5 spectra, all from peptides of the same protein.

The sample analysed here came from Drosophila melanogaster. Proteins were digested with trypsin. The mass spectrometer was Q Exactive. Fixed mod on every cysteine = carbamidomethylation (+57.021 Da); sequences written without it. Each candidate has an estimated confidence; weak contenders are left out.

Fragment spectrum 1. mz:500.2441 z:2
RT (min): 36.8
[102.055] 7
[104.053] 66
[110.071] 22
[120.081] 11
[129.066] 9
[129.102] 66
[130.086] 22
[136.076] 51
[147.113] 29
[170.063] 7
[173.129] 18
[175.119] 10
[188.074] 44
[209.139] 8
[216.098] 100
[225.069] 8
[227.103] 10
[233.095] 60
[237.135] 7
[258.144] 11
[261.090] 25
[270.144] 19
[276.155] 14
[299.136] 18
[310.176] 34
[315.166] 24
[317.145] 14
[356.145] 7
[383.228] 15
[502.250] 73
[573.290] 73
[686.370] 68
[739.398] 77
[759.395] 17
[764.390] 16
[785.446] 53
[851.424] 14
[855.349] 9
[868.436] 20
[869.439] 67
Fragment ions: y1 = 147.11, y2 = 310.18, y7 = 739.40, y8 = 868.44, b2 = 261.09, y1-H2O = 129.10, y1-NH3 = 130.09, a2 = 233.10, int(GSTA) = 317.15, imm(E) = 102.06, imm(M) = 104.05, imm(Y) = 136.08
Match: MEGSTAIYK
Estimated probability: 0.99

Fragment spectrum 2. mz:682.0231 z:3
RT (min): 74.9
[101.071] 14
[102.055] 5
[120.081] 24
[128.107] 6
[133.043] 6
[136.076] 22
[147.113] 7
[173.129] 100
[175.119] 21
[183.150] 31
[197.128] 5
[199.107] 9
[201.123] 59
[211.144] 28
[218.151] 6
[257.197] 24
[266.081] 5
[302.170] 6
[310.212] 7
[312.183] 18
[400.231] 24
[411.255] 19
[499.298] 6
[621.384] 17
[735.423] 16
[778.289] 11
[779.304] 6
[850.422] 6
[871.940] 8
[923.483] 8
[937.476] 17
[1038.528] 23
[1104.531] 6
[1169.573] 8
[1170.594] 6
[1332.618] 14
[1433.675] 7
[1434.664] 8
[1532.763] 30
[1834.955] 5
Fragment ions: y1 = 175.12, y2 = 312.18, y5 = 621.38, y6 = 735.42, y8 = 937.48, y9 = 1038.53, y10 = 1169.57, y11 = 1332.62, y12 = 1433.68, y13 = 1532.76, y15++ = 871.94, b2 = 201.12, b3 = 302.17, a2 = 173.13, int(PI-CO) = 183.15, int(TP) = 199.11, int(PI) = 211.14, int(PIV) = 310.21, imm(Y) = 136.08
Match: TVTPIVTYMTSDNPLVHR
Estimated probability: 0.99

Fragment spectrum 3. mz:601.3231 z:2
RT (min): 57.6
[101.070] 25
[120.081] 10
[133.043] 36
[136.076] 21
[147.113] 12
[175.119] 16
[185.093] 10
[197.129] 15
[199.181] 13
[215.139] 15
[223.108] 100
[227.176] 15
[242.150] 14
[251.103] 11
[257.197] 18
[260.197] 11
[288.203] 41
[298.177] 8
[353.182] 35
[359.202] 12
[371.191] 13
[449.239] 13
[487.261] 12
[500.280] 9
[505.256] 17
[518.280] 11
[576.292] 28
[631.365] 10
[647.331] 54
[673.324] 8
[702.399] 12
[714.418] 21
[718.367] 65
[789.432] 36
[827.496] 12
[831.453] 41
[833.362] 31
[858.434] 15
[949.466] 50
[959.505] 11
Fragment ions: y1 = 175.12, y2 = 288.20, y4 = 505.26, y5 = 576.29, y6 = 647.33, y7 = 718.37, y8 = 831.45, y9 = 959.51, b3 = 371.19, b3-H2O = 353.18, a2 = 215.14, imm(Q) = 101.07, imm(C(cam)) = 133.04
Match: ELQLAAAGCLR
Estimated probability: 0.99

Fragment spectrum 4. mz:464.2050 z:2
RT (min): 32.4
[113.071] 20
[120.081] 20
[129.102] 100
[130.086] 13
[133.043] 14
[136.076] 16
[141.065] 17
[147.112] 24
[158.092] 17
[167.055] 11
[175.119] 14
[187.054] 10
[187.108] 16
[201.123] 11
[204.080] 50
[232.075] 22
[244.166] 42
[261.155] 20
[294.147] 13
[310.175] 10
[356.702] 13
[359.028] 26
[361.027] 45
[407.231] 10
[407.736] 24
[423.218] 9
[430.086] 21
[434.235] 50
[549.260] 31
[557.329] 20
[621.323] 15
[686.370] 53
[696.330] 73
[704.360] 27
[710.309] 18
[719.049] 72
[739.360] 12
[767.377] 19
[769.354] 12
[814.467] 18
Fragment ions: y1 = 175.12, y4 = 434.24, y5 = 549.26, y6 = 696.33, b2 = 232.08, y1-NH3 = 158.09, a1 = 133.04, a2 = 204.08, imm(F) = 120.08
Match: CAFDGTTR
Estimated probability: 0.99

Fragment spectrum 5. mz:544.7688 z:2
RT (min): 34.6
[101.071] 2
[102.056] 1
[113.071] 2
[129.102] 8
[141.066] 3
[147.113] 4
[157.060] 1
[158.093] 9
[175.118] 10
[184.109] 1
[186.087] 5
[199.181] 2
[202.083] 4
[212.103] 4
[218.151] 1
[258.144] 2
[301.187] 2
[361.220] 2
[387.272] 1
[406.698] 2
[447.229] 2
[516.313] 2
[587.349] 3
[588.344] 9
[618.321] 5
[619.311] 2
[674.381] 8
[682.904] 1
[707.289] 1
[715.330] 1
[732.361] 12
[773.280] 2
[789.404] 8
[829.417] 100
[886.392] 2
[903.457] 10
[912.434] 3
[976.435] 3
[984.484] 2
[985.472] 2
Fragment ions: y1 = 175.12, y3 = 387.27, y4 = 516.31, y5 = 587.35, y6 = 674.38, y7 = 789.40, y8 = 903.46, b2 = 186.09, a2 = 158.09, imm(E) = 102.06
Match: NANDSAELVR
Estimated probability: 0.99

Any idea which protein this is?
Armadillo repeat-containing protein gudu (gudu, Q9VM21).

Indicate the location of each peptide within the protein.
MEGSTAIYK (309-317), CAFDGTTR (318-325), NANDSAELVR (489-498), TVTPIVTYMTSDNPLVHR (585-602), ELQLAAAGCLR (640-650).

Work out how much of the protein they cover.
Coverage: 56 of 669 residues, 8%.